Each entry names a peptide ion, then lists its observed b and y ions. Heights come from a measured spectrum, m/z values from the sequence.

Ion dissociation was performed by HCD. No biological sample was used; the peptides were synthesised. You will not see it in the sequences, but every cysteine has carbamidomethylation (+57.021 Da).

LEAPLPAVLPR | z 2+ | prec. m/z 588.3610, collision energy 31
175.119 | 137 "y1"; 243.134 | 660 "b2"; 272.172 | 52 "y2"; 314.171 | 207 "b3"; 326.711 | 510 "y6^2";
383.253 | 77 "y7^2"; 385.256 | 50 "y3"; 411.224 | 43 "b4"; 431.779 | 164 "y8^2"; 467.298 | 166 "y9^2";
484.324 | 40 "y4"; 524.308 | 58 "b5"; 555.361 | 49 "y5"; 652.414 | 1000 "y6"; 765.498 | 93 "y7";
862.551 | 701 "y8"; 933.588 | 276 "y9"

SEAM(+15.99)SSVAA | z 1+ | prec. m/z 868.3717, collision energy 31
217.082 | 187 "b2"; 288.119 | 1000 "b3"; 435.154 | 881 "b4"; 522.186 | 345 "b5"; 609.218 | 155 "b6"

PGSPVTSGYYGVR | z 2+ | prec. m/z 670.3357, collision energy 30
155.081 | 327 "b2"; 175.119 | 74 "y1"; 242.114 | 499 "b3"; 274.187 | 5 "y2"; 331.209 | 47 "y3";
339.166 | 74 "b4"; 438.235 | 103 "b5"; 494.272 | 71 "y4"; 501.256 | 5 "y9^2"; 539.282 | 33 "b6";
549.783 | 434 "y10^2"; 593.299 | 104 "y11^2"; 621.809 | 6 "y12^2"; 626.314 | 21 "b7"; 657.336 | 68 "y5";
714.357 | 240 "y6"; 801.389 | 469 "y7"; 846.399 | 39 "b9"; 902.437 | 1000 "y8"; 1001.505 | 236 "y9";
1098.558 | 719 "y10"; 1165.552 | 6 "b12"; 1185.590 | 124 "y11"; 1242.611 | 255 "y12"

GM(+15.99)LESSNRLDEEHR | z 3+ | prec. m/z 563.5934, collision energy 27
175.119 | 20 "y1"; 205.064 | 236 "b2"; 312.178 | 38 "y2"; 318.148 | 60 "b3"; 441.220 | 6 "y3";
447.191 | 21 "b4"; 477.741 | 3 "y7^2"; 534.223 | 4 "b5"; 534.763 | 14 "y8^2"; 570.263 | 29 "y4";
578.279 | 62 "y9^2"; 621.795 | 360 "y10^2"; 685.290 | 16 "y5"; 686.316 | 489 "y11^2"; 742.858 | 1000 "y12^2";
798.374 | 9 "y6"

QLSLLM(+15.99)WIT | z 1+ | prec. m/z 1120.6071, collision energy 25
242.150 | 71 "b2"; 329.182 | 63 "b3"; 419.229 | 121 "y3"; 442.266 | 223 "b4"; 555.350 | 330 "b5";
566.264 | 399 "y4"; 679.348 | 182 "y5"; 702.385 | 584 "b6"; 792.432 | 62 "y6"; 879.464 | 106 "y7";
888.465 | 1000 "b7"; 992.549 | 18 "y8"; 1001.549 | 958 "b8"

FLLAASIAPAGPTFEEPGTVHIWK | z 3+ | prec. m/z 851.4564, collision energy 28
147.113 | 27 "y1"; 261.160 | 509 "b2"; 333.192 | 135 "y2"; 374.244 | 240 "b3"; 445.281 | 112 "b4";
446.276 | 79 "y3"; 469.266 | 80 "y8^2"; 516.318 | 91 "b5"; 583.335 | 71 "y4"; 603.350 | 72 "b6";
716.434 | 25 "b7"; 770.893 | 60 "y13^2"; 787.471 | 32 "b8"; 799.404 | 111 "y14^2"; 834.923 | 34 "y15^2";
883.449 | 1000 "y16^2"; 918.968 | 670 "y17^2"; 937.525 | 310 "y8"; 975.510 | 109 "y18^2"; 1019.026 | 160 "y19^2";
1054.544 | 173 "y20^2"; 1066.568 | 85 "y9"; 1090.063 | 118 "y21^2"; 1146.605 | 70 "y22^2"; 1195.611 | 70 "y10";
1342.679 | 31 "y11"; 1540.779 | 71 "y13"; 1597.801 | 42 "y14"; 1765.891 | 58 "y16"

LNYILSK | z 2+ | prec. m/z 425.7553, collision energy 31
147.113 | 517 "y1"; 228.134 | 605 "b2"; 234.145 | 841 "y2"; 347.229 | 875 "y3"; 391.198 | 505 "b3";
460.313 | 388 "y4"; 504.282 | 109 "b4"; 623.376 | 894 "y5"; 737.419 | 1000 "y6"

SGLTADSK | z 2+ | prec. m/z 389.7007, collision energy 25
145.061 | 158 "b2"; 147.113 | 860 "y1"; 234.145 | 345 "y2"; 258.145 | 253 "b3"; 317.674 | 112 "y6^2";
349.172 | 88 "y3"; 359.193 | 34 "b4"; 420.209 | 250 "y4"; 521.257 | 1000 "y5"; 634.341 | 291 "y6";
691.362 | 197 "y7"

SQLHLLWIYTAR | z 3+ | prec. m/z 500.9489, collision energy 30
175.119 | 134 "y1"; 216.098 | 72 "b2"; 246.156 | 30 "y2"; 255.637 | 76 "y4^2"; 347.204 | 304 "y3";
439.748 | 25 "b7^2"; 466.241 | 103 "b4"; 510.267 | 1000 "y4"; 579.325 | 189 "b5"; 623.351 | 288 "y5";
692.409 | 294 "b6"; 809.430 | 100 "y6"; 878.488 | 265 "b7"; 991.572 | 27 "b8"; 1035.599 | 16 "y8"

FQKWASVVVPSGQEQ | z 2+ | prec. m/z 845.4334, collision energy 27
147.076 | 50 "y1"; 276.134 | 39 "b2"; 404.178 | 11 "y3"; 404.229 | 18 "b3"; 424.227 | 2 "b7^2";
461.199 | 24 "y4"; 473.761 | 3 "b8^2"; 523.295 | 2 "b9^2"; 548.231 | 22 "y5"; 571.821 | 2 "b10^2";
590.309 | 31 "b4"; 645.284 | 1000 "y6"; 661.346 | 58 "b5"; 707.870 | 3 "y13^2"; 707.878 | 3 "b13^2";
744.352 | 190 "y7"; 748.378 | 22 "b6"; 772.399 | 9 "b14^2"; 843.421 | 22 "y8"; 847.446 | 75 "b7";
942.489 | 5 "y9"; 946.515 | 123 "b8"; 1029.521 | 10 "y10"; 1045.583 | 242 "b9"; 1142.636 | 6 "b10";
1229.668 | 8 "b11"; 1286.689 | 9 "b12"; 1414.733 | 29 "y13"; 1414.748 | 29 "b13"; 1543.790 | 11 "b14"

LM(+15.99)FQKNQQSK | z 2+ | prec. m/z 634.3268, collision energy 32
147.113 | 1000 "y1"; 234.145 | 479 "y2"; 261.127 | 670 "b2"; 408.195 | 137 "b3"; 504.267 | 498 "y8^2";
577.785 | 475 "y9^2"; 604.305 | 463 "y5"; 732.400 | 521 "y6"; 860.458 | 206 "y7"; 1007.527 | 756 "y8"